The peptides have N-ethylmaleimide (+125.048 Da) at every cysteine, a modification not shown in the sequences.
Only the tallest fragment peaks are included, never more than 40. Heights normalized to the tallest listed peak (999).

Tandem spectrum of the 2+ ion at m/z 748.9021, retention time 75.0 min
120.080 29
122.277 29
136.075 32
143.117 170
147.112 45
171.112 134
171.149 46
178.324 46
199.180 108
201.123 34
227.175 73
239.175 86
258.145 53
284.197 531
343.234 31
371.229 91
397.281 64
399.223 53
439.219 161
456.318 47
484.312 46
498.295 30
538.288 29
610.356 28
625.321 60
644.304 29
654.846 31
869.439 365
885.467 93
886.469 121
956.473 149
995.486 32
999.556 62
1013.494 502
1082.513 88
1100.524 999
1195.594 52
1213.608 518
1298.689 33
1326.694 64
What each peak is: y1 +K 147.112, y3 +YE 439.219, y4 +V 538.288, y5 +S 625.321, y7 +PF 869.439, y8 +S 956.473, y9 +G 1013.494, y10 +S 1100.524, y11 +L 1213.608, y12 +I 1326.694, b2 +GI 171.112, b3 +I 284.197, b4 +L 397.281, b5 +S 484.312, y2-H2O 258.145, y9-H2O 995.486, y10-H2O 1082.513, y11-H2O 1195.594, y12-H2O(2+) 654.846, b7-H2O 610.356, a2 143.117, a5 456.318, II-CO internal 199.180, LS internal 201.123, II internal 227.175, ILSG internal 371.229, immonium F 120.080, immonium Y 136.075
ID: GIILSGSPFSVYEK, 99%
Elemental formula: C70H109N15O21; Calculated mass: 1495.7922 Da; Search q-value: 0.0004; Stretches of unproven order: G1-I2, P8-F9, Y12-E13

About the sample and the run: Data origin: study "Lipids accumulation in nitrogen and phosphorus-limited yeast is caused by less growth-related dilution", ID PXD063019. Species listed for the study: Yarrowia lipolytica and Rhodotorula toruloides. Sample details: strain: IFO0880; material: cells; method: label-free data-dependent acquisition, Orbitrap Fusion Lumos. Digestion enzyme: trypsin. Fragmentation type: HCD.